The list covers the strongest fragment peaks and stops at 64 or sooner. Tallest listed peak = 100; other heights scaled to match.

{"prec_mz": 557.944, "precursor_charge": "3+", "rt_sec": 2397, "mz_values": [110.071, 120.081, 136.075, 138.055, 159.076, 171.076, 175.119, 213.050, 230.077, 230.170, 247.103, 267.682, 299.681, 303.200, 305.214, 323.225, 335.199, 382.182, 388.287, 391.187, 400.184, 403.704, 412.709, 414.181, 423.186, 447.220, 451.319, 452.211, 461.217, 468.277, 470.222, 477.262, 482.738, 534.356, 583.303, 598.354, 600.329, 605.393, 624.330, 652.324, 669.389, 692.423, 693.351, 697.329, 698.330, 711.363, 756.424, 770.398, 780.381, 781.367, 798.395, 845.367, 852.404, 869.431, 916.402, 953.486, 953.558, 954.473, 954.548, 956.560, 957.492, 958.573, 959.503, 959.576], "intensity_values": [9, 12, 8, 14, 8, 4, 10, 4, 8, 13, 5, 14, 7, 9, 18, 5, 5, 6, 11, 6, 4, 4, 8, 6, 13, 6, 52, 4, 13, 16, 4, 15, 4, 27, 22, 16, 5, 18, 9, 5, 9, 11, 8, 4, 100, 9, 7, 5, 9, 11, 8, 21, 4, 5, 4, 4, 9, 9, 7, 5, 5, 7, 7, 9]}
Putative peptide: [TMTpro]-YDDM[Oxidation]ASAM[Oxidation]K[TMTpro]
Conf.: confident
Other contenders: none
PTMs: a TMTpro tag on the N-terminus, oxidation on M4, oxidation on M8 and a TMTpro tag on K9
Molecular formula: C58[13C]14H116N12[15N]4O24S2
Cleavages seen: 8 of 8
Organism: Homo sapiens
What each peak is: 136.075 [imm(Y)], 267.682 [y(2)-CH4SO++], 299.681 [y(2)++], 303.200 [y(3)-CH4SO++], 305.214 [intact tag], 335.199 [y(3)++], 451.319 [y(1)], 468.277 [b(1)], 534.356 [y(2)-CH4SO], 583.303 [b(2)], 598.354 [y(2)], 605.393 [y(3)-CH4SO], 669.389 [y(3)], 692.423 [y(4)-CH4SO], 698.330 [b(3)], 756.424 [y(4)], 781.367 [b(4)-CH4SO], 845.367 [b(4)], 852.404 [b(5)-CH4SO], 916.402 [b(5)]

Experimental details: This one is from Homo sapiens. Proteolytic enzyme: trypsin. MS/MS on Orbitrap Exploris 480, fragmentation by HCD.